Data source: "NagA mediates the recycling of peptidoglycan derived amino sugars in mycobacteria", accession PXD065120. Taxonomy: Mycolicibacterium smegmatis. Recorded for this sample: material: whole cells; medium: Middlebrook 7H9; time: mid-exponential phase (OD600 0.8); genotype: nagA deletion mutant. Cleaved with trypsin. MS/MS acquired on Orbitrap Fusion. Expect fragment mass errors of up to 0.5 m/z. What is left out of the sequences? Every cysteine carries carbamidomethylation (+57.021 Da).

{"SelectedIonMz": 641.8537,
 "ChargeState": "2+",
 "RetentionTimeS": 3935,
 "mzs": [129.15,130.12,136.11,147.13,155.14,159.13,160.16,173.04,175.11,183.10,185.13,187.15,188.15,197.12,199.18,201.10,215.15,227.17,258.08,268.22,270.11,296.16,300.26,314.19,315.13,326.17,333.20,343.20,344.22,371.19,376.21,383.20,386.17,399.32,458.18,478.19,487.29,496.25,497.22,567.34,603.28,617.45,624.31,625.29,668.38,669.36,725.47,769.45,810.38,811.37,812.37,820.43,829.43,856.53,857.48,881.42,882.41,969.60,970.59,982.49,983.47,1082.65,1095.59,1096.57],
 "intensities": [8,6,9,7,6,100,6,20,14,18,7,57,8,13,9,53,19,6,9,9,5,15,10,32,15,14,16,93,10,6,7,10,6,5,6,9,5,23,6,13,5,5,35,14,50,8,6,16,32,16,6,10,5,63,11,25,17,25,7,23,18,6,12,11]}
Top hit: EALLSTPLDPAR [firm]
Modifications: none | Formula: C56H95N15O19 | Precursor error: -0.0 ppm | Share of listed intensity explained: 44% | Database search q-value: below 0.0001 | Source protein: Citrate lyase (Beta subunit) (MSMEI_4596, I7G5V7) | Organism: Mycolicibacterium smegmatis | Measured neutral mass: 1281.693 Da
Identified fragments: 173.04 a2+; 175.11 y1+; 183.10 b2-H2O+; 201.10 b2+; 296.16 b3-H2O+; 314.19 b3+; 326.17 y3-NH3+; 343.20 y3+; 376.21 y7-H2O++; 399.32 a4+; 458.18 y4+; 496.25 b5-H2O+; 497.22 b5-H2O+ iso1; 668.38 y6+; 669.36 y6+ iso1; 769.45 y7+; 856.53 y8+; 857.48 y8+ iso1; 969.60 y9+; 970.59 y9+ iso1; 1082.65 y10+